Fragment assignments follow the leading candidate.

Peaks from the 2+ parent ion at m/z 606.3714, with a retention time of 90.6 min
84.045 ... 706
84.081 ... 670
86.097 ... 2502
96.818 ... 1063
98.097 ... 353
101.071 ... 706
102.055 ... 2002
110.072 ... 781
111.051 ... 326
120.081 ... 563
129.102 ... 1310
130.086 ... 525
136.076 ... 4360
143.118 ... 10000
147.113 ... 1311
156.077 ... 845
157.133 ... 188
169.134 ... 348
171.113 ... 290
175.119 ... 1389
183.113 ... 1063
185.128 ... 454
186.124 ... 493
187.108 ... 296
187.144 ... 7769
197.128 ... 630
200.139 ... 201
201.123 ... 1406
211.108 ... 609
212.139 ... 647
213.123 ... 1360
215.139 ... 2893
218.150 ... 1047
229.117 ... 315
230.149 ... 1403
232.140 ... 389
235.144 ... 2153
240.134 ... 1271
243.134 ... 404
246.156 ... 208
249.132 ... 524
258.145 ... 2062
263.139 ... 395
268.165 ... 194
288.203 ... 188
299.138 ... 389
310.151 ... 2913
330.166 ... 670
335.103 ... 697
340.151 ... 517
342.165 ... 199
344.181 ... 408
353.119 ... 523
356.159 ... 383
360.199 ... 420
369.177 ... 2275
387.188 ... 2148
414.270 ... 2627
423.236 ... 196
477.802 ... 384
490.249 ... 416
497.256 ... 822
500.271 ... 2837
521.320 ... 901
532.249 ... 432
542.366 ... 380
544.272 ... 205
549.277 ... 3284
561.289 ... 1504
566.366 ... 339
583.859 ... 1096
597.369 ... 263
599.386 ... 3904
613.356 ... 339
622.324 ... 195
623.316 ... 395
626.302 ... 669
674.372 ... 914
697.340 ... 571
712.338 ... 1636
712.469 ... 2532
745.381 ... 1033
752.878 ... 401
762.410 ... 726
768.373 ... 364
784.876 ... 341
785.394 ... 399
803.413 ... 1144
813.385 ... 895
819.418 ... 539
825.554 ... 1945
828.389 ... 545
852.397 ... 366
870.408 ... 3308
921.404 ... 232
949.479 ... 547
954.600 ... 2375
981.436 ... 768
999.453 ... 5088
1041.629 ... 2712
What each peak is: a1 = 143.118; y6 = 599.386; b4 = 500.271; y10 = 1041.629; y4 = 414.270; y7 = 712.469; imm(L/I) = 86.097; y9 = 954.600; b3-18 = 369.177; b3 = 387.188; b2 = 258.145; imm(E) = 102.055; y8 = 825.554; y2-17 = 201.123; a2 = 230.149; y1 = 147.113; y1-18 = 129.102; b2-18 = 240.134; y2 = 218.150; y10^2 = 521.320; imm(E-18) = 84.045; int. SEL = 330.166; imm(K-17) = 84.081; y1-17 = 130.086; y9^2 = 477.802; y5 = 542.366; b5 = 613.356; b1 = 171.113; prec-18^2 = 597.369; y2-18 = 200.139; int. PVA = 268.165
Putative IDs: {"[+57.0215]-LSELLGKPVAK": 0.85}
Modified residues: carbamidomethylation on the N-terminus | Elemental formula: C55H98N14O16 | Calculated monoisotopic mass: 1210.7285 Da | Intensity explained: 44% | Backbone bonds with an ion: 9 of 10

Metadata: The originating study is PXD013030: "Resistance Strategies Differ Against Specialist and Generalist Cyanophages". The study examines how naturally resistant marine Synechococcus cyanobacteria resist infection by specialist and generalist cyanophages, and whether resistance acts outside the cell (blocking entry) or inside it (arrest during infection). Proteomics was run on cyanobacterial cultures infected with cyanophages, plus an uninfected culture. Sample details: organism: Synechococcus; treatment: uninfected. Proteins were subjected to digestion with trypsin. For these measurements the instrument was Q Exactive and fragmentation was done by HCD.